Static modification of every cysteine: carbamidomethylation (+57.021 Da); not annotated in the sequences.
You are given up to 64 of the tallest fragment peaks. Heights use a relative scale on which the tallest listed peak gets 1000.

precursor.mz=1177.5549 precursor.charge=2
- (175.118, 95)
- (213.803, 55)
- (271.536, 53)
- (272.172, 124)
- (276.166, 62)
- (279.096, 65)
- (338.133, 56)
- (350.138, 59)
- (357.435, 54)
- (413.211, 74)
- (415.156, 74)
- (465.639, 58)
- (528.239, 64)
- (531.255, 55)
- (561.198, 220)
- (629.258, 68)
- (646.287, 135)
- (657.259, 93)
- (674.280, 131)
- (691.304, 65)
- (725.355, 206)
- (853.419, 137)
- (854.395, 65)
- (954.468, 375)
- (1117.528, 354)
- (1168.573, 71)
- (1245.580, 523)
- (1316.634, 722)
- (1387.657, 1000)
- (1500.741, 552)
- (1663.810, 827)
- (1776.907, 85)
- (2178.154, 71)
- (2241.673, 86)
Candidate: YDANNIYLAAQYTQTYNATR 99%
Matched intensity: 85%
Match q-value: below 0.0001
Protein match: Outer membrane porin C (ompC, Q8XE41)
Protein positions: 244-263
Taxon: Escherichia coli
Observed mass: 2353.095 Da
Stretches of unproven order: Y1-D2, T15-A18
Peaks accounted for:
175.12 y1
276.17 y2
279.10 b2
350.14 b3
413.21 internal ANNI
415.16 internal DANN
561.20 b5-NH3
674.28 b6-NH3
691.30 b6
725.36 y6
853.42 y7
954.47 y8
1117.53 y9
1168.57 precursor-H2O++
1245.58 y10
1316.63 y11
1387.66 y12
1500.74 y13
1663.81 y14
1776.91 y15

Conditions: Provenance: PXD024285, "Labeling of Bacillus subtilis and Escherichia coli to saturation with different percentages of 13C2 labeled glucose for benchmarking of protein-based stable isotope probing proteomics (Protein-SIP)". Species listed for the study: Escherichia coli and Bacillus subtilis subsp. subtilis 6051-HGW. Sample conditions: strain: K12; material: cells; medium: M9 minimal medium with glucose; treatment: glucose-2-13C labeling; dose: 0% 13C2 glucose (natural abundance). The peptides come from proteins digested with trypsin. Instrument and fragmentation method: Q Exactive Plus, HCD.